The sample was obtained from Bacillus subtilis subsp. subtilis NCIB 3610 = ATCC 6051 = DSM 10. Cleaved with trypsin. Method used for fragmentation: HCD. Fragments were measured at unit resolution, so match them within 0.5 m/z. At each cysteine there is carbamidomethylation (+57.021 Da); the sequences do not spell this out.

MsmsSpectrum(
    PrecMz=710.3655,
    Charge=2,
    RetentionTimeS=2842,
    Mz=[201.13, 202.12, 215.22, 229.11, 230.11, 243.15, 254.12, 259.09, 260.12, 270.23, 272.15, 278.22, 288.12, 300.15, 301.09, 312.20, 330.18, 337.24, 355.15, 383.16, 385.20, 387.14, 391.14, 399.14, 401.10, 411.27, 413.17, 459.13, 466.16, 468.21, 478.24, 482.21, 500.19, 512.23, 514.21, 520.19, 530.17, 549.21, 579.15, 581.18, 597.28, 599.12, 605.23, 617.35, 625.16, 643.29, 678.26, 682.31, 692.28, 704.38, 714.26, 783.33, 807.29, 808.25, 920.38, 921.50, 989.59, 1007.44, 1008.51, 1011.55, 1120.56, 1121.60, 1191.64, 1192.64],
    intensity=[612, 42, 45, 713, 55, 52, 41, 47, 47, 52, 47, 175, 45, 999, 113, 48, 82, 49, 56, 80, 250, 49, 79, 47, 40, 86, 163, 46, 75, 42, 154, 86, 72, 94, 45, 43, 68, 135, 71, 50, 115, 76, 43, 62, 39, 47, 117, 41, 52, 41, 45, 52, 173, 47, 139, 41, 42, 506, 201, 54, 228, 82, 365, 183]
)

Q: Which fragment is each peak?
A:
ion	m/z
b3	300.15
b2	229.11
a2	201.13
y9	1007.44
y11	1191.64
a4	385.20
y10	1120.56
y9 isotope	1008.51
y11 isotope	1192.64
y2	278.22
y7	807.29
b4	413.17
y4	478.24
y8	920.38
y5	549.21
y6	678.26
b5-18	482.21
y10 isotope	1121.60
y3	391.14
b5	500.19
b10-18	1011.55
a3	272.15
y2-18	260.12
y7 isotope	808.25
y8 isotope	921.50

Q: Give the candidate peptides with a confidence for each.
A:
1. PMAISLEEASIMK [very high, 99%]

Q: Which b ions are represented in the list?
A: b2, b3, b4 and b5.

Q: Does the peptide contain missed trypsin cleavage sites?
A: None were missed.

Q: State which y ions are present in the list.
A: y2, y3, y4, y5, y6, y7, y8, y9, y10 and y11.

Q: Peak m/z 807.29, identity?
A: The peak at m/z 807.29 belongs to y7, i.e. the last 7 residues (EEASIMK), charge 1+.